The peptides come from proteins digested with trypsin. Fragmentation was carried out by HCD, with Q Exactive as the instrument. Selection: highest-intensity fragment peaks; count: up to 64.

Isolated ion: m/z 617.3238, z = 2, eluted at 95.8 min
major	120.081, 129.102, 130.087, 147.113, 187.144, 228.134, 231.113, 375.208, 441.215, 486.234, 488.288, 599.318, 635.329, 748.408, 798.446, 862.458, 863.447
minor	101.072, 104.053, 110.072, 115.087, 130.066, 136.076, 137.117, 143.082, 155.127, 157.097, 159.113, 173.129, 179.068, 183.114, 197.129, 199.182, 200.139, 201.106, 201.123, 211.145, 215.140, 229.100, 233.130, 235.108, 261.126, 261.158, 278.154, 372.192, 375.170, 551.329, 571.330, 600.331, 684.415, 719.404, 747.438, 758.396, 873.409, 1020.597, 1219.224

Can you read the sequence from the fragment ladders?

With a charge of 2+, the precursor at m/z 617.3238 amounts to 1232.633 Da as a neutral molecule.

y ions: C-terminus first, starting mass water plus a proton (19.018):
y1 147.113: +128.095 = K
y2 278.154: +131.041 = M
y3 375.208: +97.054 = P
y4 488.288: +113.080 = L/I
y5 635.329: +147.041 = M(+15.99)
y6 748.408: +113.079 = L/I
y7 862.458: +114.050 = N
Final y -> MH+: 371.18 = residues not identified by this step

Stepping through the b ions from the N-terminus, beginning from a proton (1.007):
b(n) 372.192: +371.185 = residues not identified by this step
b(n) 486.234: +114.042 = N
b(n) 599.318: +113.084 = L/I

So far the sequence reads [gap 371.185]NLM[Oxidation]LPMK, with masses in place of the unread parts. Any L could be I.

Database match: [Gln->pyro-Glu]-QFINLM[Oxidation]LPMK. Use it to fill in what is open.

371.185 = [Gln->pyro-Glu]-QFI (calculated 371.185)
The peptide's calculated mass is 1232.630 Da.

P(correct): 99%
Identified fragments: imm Q (101.07), imm M (104.05), imm F (120.08), y1-H2O (129.10), y1-NH3 (130.09), y1 (147.11), int. IN-CO (200.14), int. PM-CO (201.11), int. LP (211.15), int. IN (228.13), int. PM (229.10), a2 (231.11), y2-NH3 (261.13), int. FI (261.16), y2 (278.15), b3 (372.19), int. NLM[Oxidation] (375.17), y3 (375.21), b4 (486.23), y4 (488.29), y5-CH4SO (571.33), b5 (599.32), y5 (635.33), y6-CH4SO (684.42), y6 (748.41), y7 (862.46)